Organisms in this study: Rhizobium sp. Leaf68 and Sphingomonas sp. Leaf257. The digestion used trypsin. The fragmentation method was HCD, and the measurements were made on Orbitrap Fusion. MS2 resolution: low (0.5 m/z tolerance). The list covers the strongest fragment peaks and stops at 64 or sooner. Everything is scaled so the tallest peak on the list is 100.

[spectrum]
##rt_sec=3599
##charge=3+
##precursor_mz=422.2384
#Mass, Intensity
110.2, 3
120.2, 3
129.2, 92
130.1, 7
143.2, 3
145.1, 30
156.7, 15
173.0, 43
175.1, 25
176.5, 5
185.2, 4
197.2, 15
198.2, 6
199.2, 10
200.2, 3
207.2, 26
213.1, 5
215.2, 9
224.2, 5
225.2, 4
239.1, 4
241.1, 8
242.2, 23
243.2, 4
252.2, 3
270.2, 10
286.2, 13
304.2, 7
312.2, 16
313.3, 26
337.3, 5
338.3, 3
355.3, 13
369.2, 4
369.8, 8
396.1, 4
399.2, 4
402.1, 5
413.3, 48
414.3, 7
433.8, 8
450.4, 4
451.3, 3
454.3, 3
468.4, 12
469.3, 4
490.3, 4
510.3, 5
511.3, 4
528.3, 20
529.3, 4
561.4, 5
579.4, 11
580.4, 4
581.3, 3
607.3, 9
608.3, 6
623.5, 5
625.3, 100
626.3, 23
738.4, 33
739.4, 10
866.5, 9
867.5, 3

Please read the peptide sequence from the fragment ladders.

Precursor m/z 422.2384, charge 3+, neutral mass 1263.693 Da.

The y series is read from the C-terminus and starts from water plus a proton (19.018):
y1 175.1: +156.1 = R
y2 312.2: +137.1 = H
y3 413.3: +101.1 = T
y4 528.3: +115.0 = D
y5 625.3: +97.0 = P
y6 738.4: +113.1 = L/I
y7 866.5: +128.1 = K/Q
Step from the last y ion to MH+: 398.2 = an unread stretch

The b series is read from the N-terminus and starts from a proton (1.007):
b? 173.0: +172.0 = a gap, perhaps A + T, or D + G
b? 286.2: +113.2 = L/I
b? 399.2: +113.0 = L/I

Reading, N- to C-terminus: <172.0>LL(K/Q)LPDTHR (unresolved stretches are given as masses). Any L could be I.

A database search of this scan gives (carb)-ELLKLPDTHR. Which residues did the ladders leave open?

172.0: (carb)-E, 172.048 by calculation
Its calculated mass is 1263.694 Da, and the precursor gives 1263.693.

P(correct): 0.90
Marked peaks:
- 110.2: imm H
- 145.1: a1
- 156.7: y2^2+
- 173.0: b1
- 175.1: y1
- 207.2: y3^2+
- 286.2: b2
- 312.2: y2
- 313.3: y5^2+
- 369.8: y6^2+
- 399.2: b3
- 413.3: y3
- 414.3: y3 13C
- 433.8: y7^2+
- 468.4: b8-18^2+
- 490.3: y8^2+
- 528.3: y4
- 529.3: y4 13C
- 607.3: y5-18
- 625.3: y5
- 626.3: y5 13C
- 738.4: y6
- 739.4: y6 13C
- 866.5: y7
- 867.5: y7 13C